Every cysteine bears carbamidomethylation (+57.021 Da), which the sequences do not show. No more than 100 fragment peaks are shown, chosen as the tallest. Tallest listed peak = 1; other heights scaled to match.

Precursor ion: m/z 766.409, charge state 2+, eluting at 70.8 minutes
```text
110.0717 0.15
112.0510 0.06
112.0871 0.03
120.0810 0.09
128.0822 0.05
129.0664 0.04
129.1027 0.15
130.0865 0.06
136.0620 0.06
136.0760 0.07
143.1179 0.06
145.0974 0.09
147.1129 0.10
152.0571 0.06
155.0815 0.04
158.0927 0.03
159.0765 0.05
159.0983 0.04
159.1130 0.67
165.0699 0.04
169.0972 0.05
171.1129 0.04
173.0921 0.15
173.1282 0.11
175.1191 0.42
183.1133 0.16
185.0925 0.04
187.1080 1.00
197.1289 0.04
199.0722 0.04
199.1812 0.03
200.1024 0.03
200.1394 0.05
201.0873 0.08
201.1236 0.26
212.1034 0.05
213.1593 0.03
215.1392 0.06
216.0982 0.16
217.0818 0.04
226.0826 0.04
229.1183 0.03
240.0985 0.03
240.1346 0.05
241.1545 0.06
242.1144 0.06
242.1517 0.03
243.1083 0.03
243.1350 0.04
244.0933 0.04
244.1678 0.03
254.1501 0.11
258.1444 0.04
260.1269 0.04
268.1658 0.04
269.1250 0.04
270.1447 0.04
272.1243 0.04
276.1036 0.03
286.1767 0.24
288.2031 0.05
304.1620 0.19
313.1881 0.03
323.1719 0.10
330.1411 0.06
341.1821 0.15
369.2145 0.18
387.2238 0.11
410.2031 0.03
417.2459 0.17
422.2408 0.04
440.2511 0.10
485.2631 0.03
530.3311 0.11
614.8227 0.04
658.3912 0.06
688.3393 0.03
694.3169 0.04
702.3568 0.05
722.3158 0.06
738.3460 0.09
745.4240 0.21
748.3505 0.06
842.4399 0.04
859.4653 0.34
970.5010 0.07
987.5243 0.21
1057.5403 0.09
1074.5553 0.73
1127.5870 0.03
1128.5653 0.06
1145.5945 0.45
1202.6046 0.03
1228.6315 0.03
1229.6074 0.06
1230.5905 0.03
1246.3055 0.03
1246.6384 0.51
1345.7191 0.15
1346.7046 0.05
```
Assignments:
y1	175.12
y2	304.16
y3	417.25
y4	530.33
y5	658.39
y6	745.42
y7	859.47
y8	987.52
y9	1074.56
y10	1145.59
y11	1246.64
y12	1345.72
b2	187.11
b3	286.18
b4	387.22
y1-NH3	158.09
y7-NH3	842.44
y8-NH3	970.50
y8-H2O++	485.26
y10-H2O	1127.59
y10-NH3	1128.57
y11-NH3	1229.61
y11-H2O++	614.82
b2-H2O	169.10
b3-H2O	268.17
b4-H2O	369.21
b5-H2O	440.25
a2	159.11
int TA-CO	145.10
int TA-H2O	155.08
int AS	159.08
int TA	173.09
int VT-CO	173.13
int VT-H2O	183.11
int VT	201.12
int LE-CO	215.14
int SQ	216.10
int TAS-H2O	242.11
int QL	242.15
int QN	243.11
int LE	243.14
int TAS	260.13
int SQN	330.14
imm. R-NH3	112.09
Suggested sequence: SVVTASQNSQLLER
Confidence: 0.99
Alternative assignments: -
Chemical formula: C63H110N20O24
Calculated mass: 1530.8002 Da
Share of listed intensity explained: 71%
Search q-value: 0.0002

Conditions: Species in the dataset: Caenorhabditis elegans and Homo sapiens. The enzyme used for digestion was trypsin. Instrument = Q Exactive HF; fragmentation = HCD.